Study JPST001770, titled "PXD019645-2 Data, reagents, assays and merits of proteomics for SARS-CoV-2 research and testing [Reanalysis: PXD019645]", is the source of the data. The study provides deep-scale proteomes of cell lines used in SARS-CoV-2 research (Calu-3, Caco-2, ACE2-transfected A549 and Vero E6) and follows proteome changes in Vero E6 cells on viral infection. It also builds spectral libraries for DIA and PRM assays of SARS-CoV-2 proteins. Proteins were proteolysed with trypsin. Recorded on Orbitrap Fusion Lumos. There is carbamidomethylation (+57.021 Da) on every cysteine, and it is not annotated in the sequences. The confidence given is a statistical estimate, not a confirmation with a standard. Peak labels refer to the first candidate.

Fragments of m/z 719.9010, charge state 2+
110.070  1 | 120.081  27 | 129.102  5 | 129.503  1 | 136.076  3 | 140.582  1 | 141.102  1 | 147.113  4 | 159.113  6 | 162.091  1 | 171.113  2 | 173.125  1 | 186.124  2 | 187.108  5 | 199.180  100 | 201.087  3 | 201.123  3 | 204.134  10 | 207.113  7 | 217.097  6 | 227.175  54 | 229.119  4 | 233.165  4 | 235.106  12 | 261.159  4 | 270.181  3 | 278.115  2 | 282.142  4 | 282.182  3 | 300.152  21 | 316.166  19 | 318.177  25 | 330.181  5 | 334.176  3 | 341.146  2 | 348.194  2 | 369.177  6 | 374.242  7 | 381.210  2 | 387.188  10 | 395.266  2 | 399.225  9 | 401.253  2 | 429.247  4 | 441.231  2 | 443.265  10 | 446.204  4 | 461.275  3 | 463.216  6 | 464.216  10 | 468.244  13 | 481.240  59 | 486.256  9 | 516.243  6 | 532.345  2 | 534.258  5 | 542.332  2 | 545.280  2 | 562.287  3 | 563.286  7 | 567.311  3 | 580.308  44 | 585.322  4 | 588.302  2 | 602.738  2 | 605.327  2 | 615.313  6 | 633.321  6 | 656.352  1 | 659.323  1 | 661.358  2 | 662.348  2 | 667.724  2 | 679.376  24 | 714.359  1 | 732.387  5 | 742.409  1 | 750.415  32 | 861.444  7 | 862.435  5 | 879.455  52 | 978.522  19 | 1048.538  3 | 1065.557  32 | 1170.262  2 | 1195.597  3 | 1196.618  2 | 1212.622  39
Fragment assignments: 147.113 [y1]; 204.134 [y2]; 318.177 [y3]; 481.240 [y4]; 580.308 [y5]; 679.376 [y6]; 750.415 [y7]; 879.455 [y8]; 978.522 [y9]; 1065.557 [y10]; 1212.622 [y11]; 227.175 [b2]; 374.242 [b3]; 461.275 [b4]; 129.102 [y1-H2O]; 186.124 [y2-H2O]; 187.108 [y2-NH3]; 464.216 [y4-NH3]; 563.286 [y5-NH3]; 662.348 [y6-NH3]; 861.444 [y8-H2O]; 862.435 [y8-NH3]; 1048.538 [y10-NH3]; 1195.597 [y11-NH3]; 443.265 [b4-H2O]; 542.332 [b5-H2O]; 742.409 [b7-H2O]; 199.180 [a2]; 171.113 [internal-AV]; 201.087 [internal-EA]; 201.123 [internal-VE-CO]; 207.113 [internal-FS-CO]; 217.097 [internal-FS-H2O]; 229.119 [internal-VE]; 233.165 [internal-IF-CO]; 235.106 [internal-FS]; 261.159 [internal-IF]; 270.181 [internal-AVV]; 278.115 [internal-YN]; 282.142 [internal-VEA-H2O]; 300.152 [internal-VEA]; 316.166 [internal-FSV-H2O]; 334.176 [internal-FSV]; 387.188 [internal-SVEA]; 399.225 [internal-VEAV]; 463.216 [internal-FSVE]; 120.081 [immonium F]; 136.076 [immonium Y]
Top hit: LIFSVEAVVYNGK
Confidence in the match: 99%
Molecular formula: C68H107N15O19; Calculated monoisotopic mass: 1437.7868 Da; Precursor error: +0.5 ppm; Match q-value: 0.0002; Observed mass: 1437.787 Da; Order taken from the database: none